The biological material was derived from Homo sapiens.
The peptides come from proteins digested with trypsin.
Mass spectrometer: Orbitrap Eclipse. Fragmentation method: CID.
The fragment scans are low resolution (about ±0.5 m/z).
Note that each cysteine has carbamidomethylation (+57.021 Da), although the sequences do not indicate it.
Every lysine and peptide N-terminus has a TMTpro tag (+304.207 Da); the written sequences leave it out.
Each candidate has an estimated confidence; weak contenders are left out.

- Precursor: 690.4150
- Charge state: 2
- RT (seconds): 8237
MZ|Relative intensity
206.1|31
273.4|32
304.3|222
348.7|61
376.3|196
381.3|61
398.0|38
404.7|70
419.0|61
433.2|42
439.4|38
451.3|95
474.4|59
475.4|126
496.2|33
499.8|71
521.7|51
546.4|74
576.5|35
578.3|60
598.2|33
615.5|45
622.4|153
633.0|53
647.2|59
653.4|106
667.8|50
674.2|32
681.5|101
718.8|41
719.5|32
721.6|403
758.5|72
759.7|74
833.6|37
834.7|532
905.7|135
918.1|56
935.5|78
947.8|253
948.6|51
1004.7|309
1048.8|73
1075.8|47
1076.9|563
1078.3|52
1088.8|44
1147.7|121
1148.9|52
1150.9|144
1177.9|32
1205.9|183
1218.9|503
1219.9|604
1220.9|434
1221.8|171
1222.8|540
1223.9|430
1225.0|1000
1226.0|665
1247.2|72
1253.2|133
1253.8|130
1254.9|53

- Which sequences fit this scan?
  1. AVFVLLEER, probability 99%

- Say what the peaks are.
  304.3 y2; 376.3 b1; 433.2 y3; 475.4 b2; 546.4 y4; 622.4 b3; 681.5 parent-H2O²⁺; 721.6 b4; 758.5 y6; 834.7 b5; 905.7 y7; 947.8 b6; 1004.7 y8; 1048.8 a7; 1076.9 b7; 1177.9 a8; 1205.9 b8

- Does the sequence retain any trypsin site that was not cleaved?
  No, none.

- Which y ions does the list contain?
  y2, y3, y4, y6, y7 and y8.